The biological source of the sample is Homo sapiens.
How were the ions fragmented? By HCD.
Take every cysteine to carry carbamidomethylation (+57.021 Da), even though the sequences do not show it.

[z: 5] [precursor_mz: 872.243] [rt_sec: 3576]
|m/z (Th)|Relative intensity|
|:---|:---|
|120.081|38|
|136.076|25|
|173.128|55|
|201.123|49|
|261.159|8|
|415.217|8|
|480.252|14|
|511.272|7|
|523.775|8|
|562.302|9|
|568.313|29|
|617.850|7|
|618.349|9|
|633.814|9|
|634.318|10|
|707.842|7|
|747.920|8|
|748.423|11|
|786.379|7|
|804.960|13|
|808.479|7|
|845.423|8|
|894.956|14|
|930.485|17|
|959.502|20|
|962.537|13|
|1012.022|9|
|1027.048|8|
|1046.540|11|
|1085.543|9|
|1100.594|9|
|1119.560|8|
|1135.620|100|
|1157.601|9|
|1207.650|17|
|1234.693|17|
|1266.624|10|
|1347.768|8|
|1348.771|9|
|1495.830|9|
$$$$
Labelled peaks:
562.302	y(5)
959.502	y(9)
480.252	y(9)(2+)
1046.540	y(10)
523.775	y(10)(2+)
1266.624	y(12)
633.814	y(12)(2+)
786.379	y(15)(2+)
845.423	b(16)(2+)
894.956	b(17)(2+)
930.485	b(18)(2+)
1012.022	b(19)(2+)
1085.543	b(20)(2+)
120.081	F immonium
136.076	Y immonium
634.318	y(12)(2+) iso1
Top candidate: TGYTQASQNIRIVGAEVAYFVEFLQSAFGYSPSNVHVIGH, 0.90
Chemical formula: C199H294N52O59
Calculated monoisotopic mass: 4356.1604 Da
Matched intensity: 34%
Backbone bonds with an ion: 10 of 39
Source protein: Pancreatic triacylglycerol lipase (PNLIP, P16233)
Residues: 129-168
Protein's organism: Homo sapiens
Further peaks fit a co-eluting peptide: TVVDFETDVLFLVPTEIALAQHR (3+, m/z 871.81): b(2) 201.123, b(4) 415.217, y(4) 511.272, y(7) 808.479, b(10) 1119.560, y(10) 1135.620, y(11) 1234.693, y(12) 1347.768